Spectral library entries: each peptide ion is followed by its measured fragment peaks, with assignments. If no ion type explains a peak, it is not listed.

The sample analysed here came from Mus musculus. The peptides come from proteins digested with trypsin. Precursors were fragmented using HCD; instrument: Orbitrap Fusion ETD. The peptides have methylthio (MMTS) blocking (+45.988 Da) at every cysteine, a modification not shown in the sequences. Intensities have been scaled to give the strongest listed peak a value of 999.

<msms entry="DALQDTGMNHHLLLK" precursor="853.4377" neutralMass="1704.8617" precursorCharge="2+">
<MZ>129.10 130.09 147.11 159.08 187.07 242.15 244.09 260.20 300.15 357.17 373.28 486.36 543.24 582.32 610.76 623.42 667.30 694.85 695.35 703.86 723.84 760.40 760.90 780.38 795.92 796.41 844.42 844.92 874.52 1005.55 1062.58 1083.45 1163.62 1220.50 1278.65 1333.58 1388.69 1389.68 1406.71 1446.68</MZ>
<h>357 165 474 192 644 328 170 525 599 194 389 301 130 179 130 493 257 168 492 275 422 219 293 212 119 145 211 321 241 164 607 134 692 303 999 250 121 392 282 213</h>
<annotation>"y1-H2O" "y1-NH3" "y1" "a2" "b2" "int. LQ" "int. QD" "y2" "b3" "int. LQD" "y3" "y4" "b5" "y10++" "b11++" "y5" "b12++" "y12-H2O++" "y12-NH3++" "y12++" "b13++" "y13++" "y13++ M+1" "b14++" "y14++" "y14++ M+1" "prec-H2O++" "prec-NH3++" "y7" "y8" "y9" "b10" "y10" "b11" "y11" "b12" "y12-H2O" "y12-NH3" "y12" "b13"</annotation>
</msms>
P(correct): 0.99